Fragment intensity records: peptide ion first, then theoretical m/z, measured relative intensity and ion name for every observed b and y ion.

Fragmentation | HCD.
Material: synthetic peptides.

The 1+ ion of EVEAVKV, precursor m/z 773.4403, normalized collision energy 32
<peak mz="229.118" i="0.27"/> b2, <peak mz="246.181" i="0.71"/> y2, <peak mz="345.250" i="0.20"/> y3, <peak mz="358.161" i="0.57"/> b3, <peak mz="416.287" i="0.15"/> y4
<peak mz="429.198" i="1.00"/> b4, <peak mz="528.266" i="0.26"/> b5, <peak mz="545.329" i="0.12"/> y5, <peak mz="644.398" i="0.02"/> y6, <peak mz="656.361" i="0.04"/> b6

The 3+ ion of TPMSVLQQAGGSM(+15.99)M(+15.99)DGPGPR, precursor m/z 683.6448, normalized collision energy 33
<peak mz="175.119" i="0.26"/> y1, <peak mz="199.108" i="0.34"/> b2, <peak mz="272.172" i="0.11"/> y2, <peak mz="329.193" i="0.10"/> y3, <peak mz="330.148" i="0.07"/> b3
<peak mz="417.180" i="0.11"/> b4, <peak mz="426.246" i="0.39"/> y4, <peak mz="446.686" i="0.11"/> y8 2+, <peak mz="483.267" i="1.00"/> y5, <peak mz="490.202" i="0.03"/> y9 2+
<peak mz="516.249" i="0.39"/> b5, <peak mz="518.713" i="0.04"/> y10 2+, <peak mz="547.224" i="0.05"/> y11 2+, <peak mz="582.742" i="0.03"/> y12 2+, <peak mz="598.294" i="0.37"/> y6
<peak mz="629.333" i="0.46"/> b6, <peak mz="745.330" i="0.36"/> y7, <peak mz="757.391" i="0.32"/> b7, <peak mz="885.450" i="0.16"/> b8, <peak mz="892.365" i="0.09"/> y8
<peak mz="979.397" i="0.08"/> y9, <peak mz="1070.530" i="0.21"/> b11, <peak mz="1093.440" i="0.33"/> y11, <peak mz="1164.477" i="0.09"/> y12

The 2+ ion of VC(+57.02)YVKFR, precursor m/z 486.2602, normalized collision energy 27
<peak mz="175.119" i="0.04"/> y1, <peak mz="260.106" i="0.35"/> b2, <peak mz="322.187" i="0.08"/> y2, <peak mz="356.711" i="0.10"/> y5 2+, <peak mz="423.170" i="0.10"/> b3
<peak mz="436.726" i="0.86"/> y6 2+, <peak mz="450.282" i="0.19"/> y3, <peak mz="522.238" i="0.02"/> b4, <peak mz="549.351" i="0.26"/> y4, <peak mz="712.414" i="1.00"/> y5
<peak mz="872.445" i="0.25"/> y6

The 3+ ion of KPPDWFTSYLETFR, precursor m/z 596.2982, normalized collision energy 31
<peak mz="175.119" i="0.09"/> y1, <peak mz="226.155" i="0.04"/> b2, <peak mz="322.187" i="0.06"/> y2, <peak mz="333.184" i="0.07"/> y5 2+, <peak mz="386.195" i="0.03"/> b6 2+
<peak mz="414.716" i="0.04"/> y6 2+, <peak mz="423.235" i="0.40"/> y3, <peak mz="436.719" i="0.05"/> b7 2+, <peak mz="438.235" i="0.04"/> b4, <peak mz="552.278" i="1.00"/> y4
<peak mz="624.314" i="0.16"/> b5, <peak mz="665.362" i="0.82"/> y5, <peak mz="771.382" i="0.18"/> b6, <peak mz="828.425" i="0.39"/> y6, <peak mz="872.430" i="0.10"/> b7
<peak mz="915.457" i="0.35"/> y7, <peak mz="959.462" i="0.22"/> b8, <peak mz="1016.505" i="0.15"/> y8, <peak mz="1122.526" i="0.17"/> b9

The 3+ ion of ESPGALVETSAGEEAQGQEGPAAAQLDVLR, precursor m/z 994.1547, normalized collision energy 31
<peak mz="175.119" i="0.26"/> y1, <peak mz="288.203" i="0.17"/> y2, <peak mz="371.156" i="0.05"/> b4, <peak mz="387.271" i="0.32"/> y3, <peak mz="442.193" i="0.07"/> b5
<peak mz="502.298" i="0.22"/> y4, <peak mz="527.306" i="0.20"/> y10 2+, <peak mz="555.277" i="0.20"/> b6, <peak mz="615.382" i="0.19"/> y5, <peak mz="654.346" i="0.22"/> b7
<peak mz="743.441" i="0.36"/> y6, <peak mz="783.388" i="0.05"/> b8, <peak mz="814.478" i="0.76"/> y7, <peak mz="884.436" i="0.06"/> b9, <peak mz="885.515" i="0.52"/> y8
<peak mz="956.552" i="0.16"/> y9, <peak mz="1042.505" i="0.05"/> b11, <peak mz="1053.605" i="0.68"/> y10, <peak mz="1110.627" i="1.00"/> y11, <peak mz="1239.669" i="0.43"/> y12
<peak mz="1424.749" i="0.25"/> y14

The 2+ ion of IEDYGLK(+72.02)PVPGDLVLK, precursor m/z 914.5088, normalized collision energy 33
<peak mz="147.113" i="0.07"/> y1, <peak mz="243.134" i="0.14"/> b2, <peak mz="260.197" i="0.07"/> y2, <peak mz="358.161" i="0.27"/> b3, <peak mz="359.265" i="0.04"/> y3
<peak mz="469.289" i="0.02"/> y9 2+, <peak mz="472.349" i="0.12"/> y4, <peak mz="569.348" i="0.04"/> y10 2+, <peak mz="578.246" i="0.17"/> b5, <peak mz="587.376" i="0.03"/> y5
<peak mz="621.324" i="0.01"/> b11 2+, <peak mz="644.398" i="0.02"/> y6, <peak mz="691.330" i="0.07"/> b6, <peak mz="741.451" i="1.00"/> y7, <peak mz="840.519" i="0.05"/> y8
<peak mz="891.446" i="0.04"/> b7, <peak mz="937.572" i="1.00"/> y9, <peak mz="1137.688" i="0.26"/> y10, <peak mz="1250.772" i="0.05"/> y11, <peak mz="1307.793" i="0.12"/> y12